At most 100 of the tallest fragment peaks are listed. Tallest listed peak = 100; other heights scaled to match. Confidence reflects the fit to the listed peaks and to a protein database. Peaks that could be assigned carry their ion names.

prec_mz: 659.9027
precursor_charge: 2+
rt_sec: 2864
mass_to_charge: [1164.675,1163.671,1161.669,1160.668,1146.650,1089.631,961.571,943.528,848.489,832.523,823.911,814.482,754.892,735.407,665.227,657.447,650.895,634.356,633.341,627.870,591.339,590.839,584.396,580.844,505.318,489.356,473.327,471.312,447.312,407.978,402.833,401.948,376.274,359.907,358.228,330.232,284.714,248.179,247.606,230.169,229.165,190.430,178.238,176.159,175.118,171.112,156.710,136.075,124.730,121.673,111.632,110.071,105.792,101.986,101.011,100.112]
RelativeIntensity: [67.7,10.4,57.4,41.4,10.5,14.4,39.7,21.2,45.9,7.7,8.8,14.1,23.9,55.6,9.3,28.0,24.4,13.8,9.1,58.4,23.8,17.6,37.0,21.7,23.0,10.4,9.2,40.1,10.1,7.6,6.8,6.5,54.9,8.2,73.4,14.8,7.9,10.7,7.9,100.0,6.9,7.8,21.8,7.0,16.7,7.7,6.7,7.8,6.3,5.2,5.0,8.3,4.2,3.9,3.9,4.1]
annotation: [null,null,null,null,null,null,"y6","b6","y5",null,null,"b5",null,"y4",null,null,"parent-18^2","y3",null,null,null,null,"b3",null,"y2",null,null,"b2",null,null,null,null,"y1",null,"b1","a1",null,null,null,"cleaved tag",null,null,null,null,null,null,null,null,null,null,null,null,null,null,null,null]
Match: (+229.16)-QLITEEK(+229.16) (high)
Modifications: a TMT 6/10/11-plex tag on the N-terminus and a TMT 6/10/11-plex tag on K7
Error: -0.1 ppm
Intensity explained: 47%
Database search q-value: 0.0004
Neutral mass: 1317.791 Da
Stretches of unproven order: none

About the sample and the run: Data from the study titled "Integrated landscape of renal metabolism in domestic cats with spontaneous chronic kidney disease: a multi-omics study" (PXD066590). This sample is of Felis catus origin. Sample details: material: kidney cortex. Digested with trypsin. Mass spectrometer: Orbitrap Fusion Lumos.